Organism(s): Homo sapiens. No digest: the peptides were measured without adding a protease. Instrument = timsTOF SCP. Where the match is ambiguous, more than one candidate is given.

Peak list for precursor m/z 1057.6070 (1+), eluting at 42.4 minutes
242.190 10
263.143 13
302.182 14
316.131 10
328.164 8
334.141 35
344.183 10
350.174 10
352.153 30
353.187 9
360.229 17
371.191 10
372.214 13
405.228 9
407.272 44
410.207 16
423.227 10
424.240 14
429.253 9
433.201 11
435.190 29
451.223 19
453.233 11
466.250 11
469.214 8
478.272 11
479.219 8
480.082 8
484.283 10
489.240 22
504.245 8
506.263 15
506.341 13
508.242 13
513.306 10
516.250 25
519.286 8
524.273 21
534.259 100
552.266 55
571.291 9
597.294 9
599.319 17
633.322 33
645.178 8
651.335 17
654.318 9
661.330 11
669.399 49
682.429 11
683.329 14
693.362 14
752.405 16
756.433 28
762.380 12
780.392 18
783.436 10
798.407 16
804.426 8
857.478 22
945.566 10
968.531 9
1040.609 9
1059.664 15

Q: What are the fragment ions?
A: 407.272 -> y3 | 506.341 -> y4 | 669.399 -> y5 | 756.433 -> y6 | 857.478 -> y7 | 552.266 -> b5 | 651.335 -> b6 | 798.407 -> b7 | 242.190 -> y2-H2O | 371.191 -> b4-H2O | 534.259 -> b5-H2O | 633.322 -> b6-H2O | 780.392 -> b7-H2O | 524.273 -> a5 | 334.141 -> int TSY-H2O | 350.174 -> int SYV | 352.153 -> int TSY | 360.229 -> int VFL | 410.207 -> int YVF | 451.223 -> int VTSY

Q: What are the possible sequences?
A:
  TVTSYVFLK (confidence 99%)

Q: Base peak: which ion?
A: Peak m/z 534.259 -> b5-H2O: the first 5 residues (TVTSY), charge 1+ after loss of water.

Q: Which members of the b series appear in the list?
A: b5, b6 and b7.

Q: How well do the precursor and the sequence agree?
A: Compared with the calculated m/z (1057.5928), the error amounts to +13.4 ppm.

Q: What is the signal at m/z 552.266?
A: The ion b5 gives the peak at m/z 552.266; it corresponds to the first 5 residues (TVTSY), charge 1+.